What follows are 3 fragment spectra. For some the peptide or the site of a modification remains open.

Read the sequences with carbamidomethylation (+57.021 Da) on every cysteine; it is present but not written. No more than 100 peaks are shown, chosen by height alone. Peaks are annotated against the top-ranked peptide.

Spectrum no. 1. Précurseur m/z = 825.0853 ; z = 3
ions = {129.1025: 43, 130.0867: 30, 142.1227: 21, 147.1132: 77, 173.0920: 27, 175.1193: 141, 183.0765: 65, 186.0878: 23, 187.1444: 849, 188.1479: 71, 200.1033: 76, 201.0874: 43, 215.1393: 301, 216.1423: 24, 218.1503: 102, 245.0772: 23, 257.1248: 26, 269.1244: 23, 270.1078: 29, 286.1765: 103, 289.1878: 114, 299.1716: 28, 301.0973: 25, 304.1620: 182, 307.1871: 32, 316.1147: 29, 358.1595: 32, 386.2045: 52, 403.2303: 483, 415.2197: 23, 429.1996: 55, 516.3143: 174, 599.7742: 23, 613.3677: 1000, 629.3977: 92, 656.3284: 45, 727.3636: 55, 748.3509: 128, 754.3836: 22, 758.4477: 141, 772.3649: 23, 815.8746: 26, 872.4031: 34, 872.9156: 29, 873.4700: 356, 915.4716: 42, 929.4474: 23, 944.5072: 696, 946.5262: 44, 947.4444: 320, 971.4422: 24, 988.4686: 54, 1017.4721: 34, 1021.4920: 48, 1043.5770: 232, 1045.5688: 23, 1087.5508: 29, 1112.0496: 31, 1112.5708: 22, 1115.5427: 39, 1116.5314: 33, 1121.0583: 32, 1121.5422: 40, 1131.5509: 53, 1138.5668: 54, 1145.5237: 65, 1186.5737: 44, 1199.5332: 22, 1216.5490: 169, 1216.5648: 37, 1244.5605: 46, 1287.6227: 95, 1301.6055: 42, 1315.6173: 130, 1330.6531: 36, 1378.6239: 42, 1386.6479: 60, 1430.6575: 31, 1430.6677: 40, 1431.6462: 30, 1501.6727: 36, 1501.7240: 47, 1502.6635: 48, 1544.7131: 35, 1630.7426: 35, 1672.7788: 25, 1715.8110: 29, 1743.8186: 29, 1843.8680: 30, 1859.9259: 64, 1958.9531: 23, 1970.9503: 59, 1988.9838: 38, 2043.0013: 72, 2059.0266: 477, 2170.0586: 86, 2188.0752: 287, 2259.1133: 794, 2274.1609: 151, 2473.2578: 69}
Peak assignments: no assignments
Top candidate: no peptide assigned

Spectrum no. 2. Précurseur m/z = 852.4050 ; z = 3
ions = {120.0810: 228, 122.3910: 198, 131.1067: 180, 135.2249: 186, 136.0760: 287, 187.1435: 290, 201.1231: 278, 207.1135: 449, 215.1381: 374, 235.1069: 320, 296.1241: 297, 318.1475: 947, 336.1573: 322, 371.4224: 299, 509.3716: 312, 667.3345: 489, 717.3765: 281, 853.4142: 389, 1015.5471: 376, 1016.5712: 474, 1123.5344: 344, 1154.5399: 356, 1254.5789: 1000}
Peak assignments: no assignments
Top candidate: not identified

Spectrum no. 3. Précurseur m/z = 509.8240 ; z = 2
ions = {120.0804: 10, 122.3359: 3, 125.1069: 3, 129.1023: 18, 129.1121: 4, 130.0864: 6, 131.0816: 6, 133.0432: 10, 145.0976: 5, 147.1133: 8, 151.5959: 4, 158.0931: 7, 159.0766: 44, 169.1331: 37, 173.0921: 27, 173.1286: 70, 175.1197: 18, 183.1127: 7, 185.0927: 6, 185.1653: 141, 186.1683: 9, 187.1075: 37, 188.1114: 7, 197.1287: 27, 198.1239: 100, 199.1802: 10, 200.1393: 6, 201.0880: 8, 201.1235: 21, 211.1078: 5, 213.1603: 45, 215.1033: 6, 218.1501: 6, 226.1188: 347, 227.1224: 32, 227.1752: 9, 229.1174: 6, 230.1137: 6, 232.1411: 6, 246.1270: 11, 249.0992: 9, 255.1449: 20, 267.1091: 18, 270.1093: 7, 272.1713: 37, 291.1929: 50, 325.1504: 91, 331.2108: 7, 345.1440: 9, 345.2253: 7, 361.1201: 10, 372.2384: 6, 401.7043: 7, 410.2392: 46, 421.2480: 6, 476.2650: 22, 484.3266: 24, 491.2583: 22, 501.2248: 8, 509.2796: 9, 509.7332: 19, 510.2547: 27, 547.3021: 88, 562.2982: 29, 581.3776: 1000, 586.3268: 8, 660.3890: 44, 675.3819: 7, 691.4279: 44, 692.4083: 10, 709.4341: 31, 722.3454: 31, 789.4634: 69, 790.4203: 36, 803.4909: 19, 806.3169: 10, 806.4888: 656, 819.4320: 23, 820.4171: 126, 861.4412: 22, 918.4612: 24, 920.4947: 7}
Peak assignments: 175.1197 [y1 +R], 272.1713 [y2 +P], 484.3266 [y4 +IV], 581.3776 [y5 +P], 291.1929 [y5²⁺], 709.4341 [y6 +Q], 806.4888 [y7 +P], 213.1603 [b2 +VI], 158.0931 [y1-NH3], 255.1449 [y2-NH3], 692.4083 [y6-NH3], 789.4634 [y7-NH3], 421.2480 [b4-NH3], 185.1653 [a2], 169.1331 [internal VP-CO], 197.1287 [internal VP], 198.1239 [internal PQ-CO], 226.1188 [internal PQ], 129.1121 [imm. R], 186.1683 [a2 iso1], 227.1224 [internal PQ iso1]
Top candidate: VIPQPIVPR
Posterior probability: 0.95

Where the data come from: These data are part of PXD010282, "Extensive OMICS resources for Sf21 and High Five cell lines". The study's record names Spodoptera frugiperda and Trichoplusia ni. The protease here was trypsin. Note that fragments of known charge are reported as if singly charged.